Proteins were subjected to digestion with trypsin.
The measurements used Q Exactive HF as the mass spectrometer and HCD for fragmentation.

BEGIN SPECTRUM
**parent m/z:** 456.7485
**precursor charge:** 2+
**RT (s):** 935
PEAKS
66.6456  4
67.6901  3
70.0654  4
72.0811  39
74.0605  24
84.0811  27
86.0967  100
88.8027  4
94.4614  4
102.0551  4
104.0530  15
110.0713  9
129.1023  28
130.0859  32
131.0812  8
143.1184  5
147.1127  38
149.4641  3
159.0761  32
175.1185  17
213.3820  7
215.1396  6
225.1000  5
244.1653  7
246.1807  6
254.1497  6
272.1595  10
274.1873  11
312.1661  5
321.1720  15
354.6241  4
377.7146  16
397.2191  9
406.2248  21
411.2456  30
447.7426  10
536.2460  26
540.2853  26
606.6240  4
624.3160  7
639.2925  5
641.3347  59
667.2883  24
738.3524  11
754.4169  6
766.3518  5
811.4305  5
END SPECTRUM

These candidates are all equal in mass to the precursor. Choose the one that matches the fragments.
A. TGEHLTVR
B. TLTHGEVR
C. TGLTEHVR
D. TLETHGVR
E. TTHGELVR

Choose C, TGLTEHVR.

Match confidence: very high, 99%
Peak identities:
- 72.08: immonium V
- 74.06: a1
- 86.10: immonium L/I
- 102.06: immonium E
- 110.07: immonium H
- 131.08: a2
- 159.08: b2
- 175.12: y1
- 215.14: int(LT)
- 244.17: a3
- 254.15: b3-H2O
- 272.16: b3
- 274.19: y2
- 312.17: y5-H2O 2+
- 321.17: y5 2+
- 377.71: y6 2+
- 397.22: y7-H2O 2+
- 406.22: y7 2+
- 411.25: y3
- 447.74: precursor-H2O 2+
- 540.29: y4
- 624.32: y5-NH3
- 641.33: y5
- 754.42: y6
- 811.43: y7